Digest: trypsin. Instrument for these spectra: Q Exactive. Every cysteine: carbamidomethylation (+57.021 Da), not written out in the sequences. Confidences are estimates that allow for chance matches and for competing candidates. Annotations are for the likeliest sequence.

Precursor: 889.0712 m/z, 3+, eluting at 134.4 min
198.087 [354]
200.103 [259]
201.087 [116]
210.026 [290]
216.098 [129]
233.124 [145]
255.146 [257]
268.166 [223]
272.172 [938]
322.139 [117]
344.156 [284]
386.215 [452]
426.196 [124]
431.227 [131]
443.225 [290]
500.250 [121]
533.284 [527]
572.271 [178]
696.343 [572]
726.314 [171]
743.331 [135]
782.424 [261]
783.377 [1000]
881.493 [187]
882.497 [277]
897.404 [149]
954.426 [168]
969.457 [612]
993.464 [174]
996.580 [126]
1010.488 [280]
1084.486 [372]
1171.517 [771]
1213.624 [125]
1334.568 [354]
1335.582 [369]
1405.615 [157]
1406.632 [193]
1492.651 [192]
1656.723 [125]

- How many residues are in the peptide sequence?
  It has 24 residues.

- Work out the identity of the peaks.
  y2 +PR: 272.172
y3 +N: 386.215
y4 +F: 533.284
y5 +Y: 696.343
y6 +S: 783.377
y7 +W: 969.457
y8 +D: 1084.486
y9 +S: 1171.517
y10 +Y: 1334.568
y11 +A: 1405.615
y12 +S: 1492.651
b3 +GSA: 216.098
b4 +Q: 344.156
b5 +V: 443.225
b6 +E: 572.271
b8 +GN: 743.331
b10 +PG: 897.404
b11 +L: 1010.488
y2-NH3: 255.146
b3-H2O: 198.087
b5-NH3: 426.196
b11-NH3: 993.464
AQ internal: 200.103
PGL internal: 268.166
YSA internal: 322.139
PGLY internal: 431.227
y10 13C: 1335.582

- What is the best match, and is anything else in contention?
  - GSAQVEGNPGLYSAYSDWSYFNPR (confidence 0.99)

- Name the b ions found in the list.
  b3, b4, b5, b6, b8, b10 and b11.

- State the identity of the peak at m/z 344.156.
  The ion observed at m/z 344.156 is b4. It represents the first 4 residues (GSAQ), charge 1+.

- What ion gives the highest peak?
  The ion y6 gives the peak at m/z 783.377; it corresponds to the last 6 residues (SYFNPR), charge 1+.

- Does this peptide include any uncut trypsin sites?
  No.